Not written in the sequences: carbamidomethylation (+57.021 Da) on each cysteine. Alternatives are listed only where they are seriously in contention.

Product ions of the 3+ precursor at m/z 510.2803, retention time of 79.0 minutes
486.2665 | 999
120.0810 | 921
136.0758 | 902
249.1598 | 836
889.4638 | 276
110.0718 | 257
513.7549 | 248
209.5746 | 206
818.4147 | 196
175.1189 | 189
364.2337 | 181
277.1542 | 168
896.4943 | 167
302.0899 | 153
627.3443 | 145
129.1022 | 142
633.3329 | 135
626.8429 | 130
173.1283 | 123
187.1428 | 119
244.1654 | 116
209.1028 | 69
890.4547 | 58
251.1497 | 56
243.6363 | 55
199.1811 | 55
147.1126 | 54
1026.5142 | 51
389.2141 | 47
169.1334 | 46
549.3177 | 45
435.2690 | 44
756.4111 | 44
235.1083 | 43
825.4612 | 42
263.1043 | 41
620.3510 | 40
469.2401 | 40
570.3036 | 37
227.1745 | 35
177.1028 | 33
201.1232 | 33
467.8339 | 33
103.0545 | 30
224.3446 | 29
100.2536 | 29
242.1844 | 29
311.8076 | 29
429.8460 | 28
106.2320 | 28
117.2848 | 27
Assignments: 175.1189 y1, 389.2141 y3, 486.2665 y4, 243.6363 y4++, 633.3329 y5, 818.4147 y7, 889.4638 y8, 1026.5142 y9, 513.7549 y9++, 570.3036 y10++, 626.8429 y11++, 277.1542 b2, 825.4612 b7, 896.4943 b8, 620.3510 b11++, 469.2401 y4-NH3, 249.1598 a2, 199.1811 int IL-CO, 209.1028 int HA, 227.1745 int IL, 251.1497 int LH, 364.2337 int LLH, 435.2690 int LLHA, 110.0718 imm. H, 120.0810 imm. F, 136.0758 imm. Y, 627.3443 y11++ M+1
Suggested sequence: YILLHANAFPVDR (99%)
Modified residues: none
Monoisotopic mass: 1527.8198 Da
Mass error: -0.5 ppm
Cleavages seen: 11 of 12
Organism: Liquorilactobacillus hordei
Observed mass: 1527.819 Da

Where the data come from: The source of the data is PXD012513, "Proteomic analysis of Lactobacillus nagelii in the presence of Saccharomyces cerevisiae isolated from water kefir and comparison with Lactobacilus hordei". Recorded for this sample: organism: Liquorilactobacillus hordei; strain: TMW 1.1822; material: whole culture cells; treatment: none (single culture); time: 10 hour; medium: water kefir medium. Protease for the digest: trypsin. Acquisition details: instrument Q Exactive HF, fragmentation HCD.